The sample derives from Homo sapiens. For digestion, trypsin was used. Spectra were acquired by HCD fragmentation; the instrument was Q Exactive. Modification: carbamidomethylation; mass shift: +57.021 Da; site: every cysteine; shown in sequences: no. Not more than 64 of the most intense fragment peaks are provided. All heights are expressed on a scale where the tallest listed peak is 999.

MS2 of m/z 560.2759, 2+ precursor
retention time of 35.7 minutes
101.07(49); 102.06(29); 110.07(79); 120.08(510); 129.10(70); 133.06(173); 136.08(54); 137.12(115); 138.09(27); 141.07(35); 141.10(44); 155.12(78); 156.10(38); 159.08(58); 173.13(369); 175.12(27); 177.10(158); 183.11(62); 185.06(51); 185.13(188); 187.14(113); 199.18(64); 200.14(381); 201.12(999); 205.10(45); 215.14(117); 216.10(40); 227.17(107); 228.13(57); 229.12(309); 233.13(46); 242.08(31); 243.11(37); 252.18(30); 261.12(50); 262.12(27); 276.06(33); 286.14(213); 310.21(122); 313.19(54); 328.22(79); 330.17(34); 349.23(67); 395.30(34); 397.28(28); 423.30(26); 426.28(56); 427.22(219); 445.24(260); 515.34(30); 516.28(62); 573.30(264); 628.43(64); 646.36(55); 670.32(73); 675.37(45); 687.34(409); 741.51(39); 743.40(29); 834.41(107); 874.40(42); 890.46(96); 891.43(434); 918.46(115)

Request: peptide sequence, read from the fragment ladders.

A neutral mass of 1118.537 Da follows from the precursor at m/z 560.2759 with charge 2+.

In the y series, reading runs from the C-terminus and begins at water plus a proton (19.018):
y1 185.13: +166.11 = R(+10.01)
y3 445.24: +260.11 = a gap that could be L/I + M(+15.99), or P + Y
y4 516.28: +71.04 = A
y5 573.30: +57.02 = G
y6 687.34: +114.04 = N
y7 834.41: +147.07 = F
y8 891.43: +57.02 = G
Last y -> MH+ (whole peptide): 228.11 = a gap that could be D + L/I, or E + V

From a start of one proton (1.007), the b ions read from the N-terminal end:
b2 229.12: +228.11 = a gap that could be D + L/I, or E + V, or M + P
b3 286.14: +57.02 = G

From these steps alone: {228.11}GFNGA{260.11}R[Label:13C(6)15N(4)].

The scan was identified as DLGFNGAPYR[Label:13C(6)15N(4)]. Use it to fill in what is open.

228.11 Da is DL, whose residues add up to 228.111.
260.11 Da is PY, whose residues add up to 260.116.
Its calculated mass is 1118.538 Da, and the precursor gives 1118.537.

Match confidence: almost certain
Assignments:
185.13  y(1)
445.24  y(3)
516.28  y(4)
573.30  y(5)
687.34  y(6)
834.41  y(7)
891.43  y(8)
229.12  b(2)
286.14  b(3)
670.32  y(6)-NH3
874.40  y(8)-NH3
201.12  a(2)
177.10  int. GF-CO
205.10  int. GF
233.13  int. PY-CO
243.11  int. NGA
261.12  int. PY
262.12  int. FN
120.08  imm F
136.08  imm Y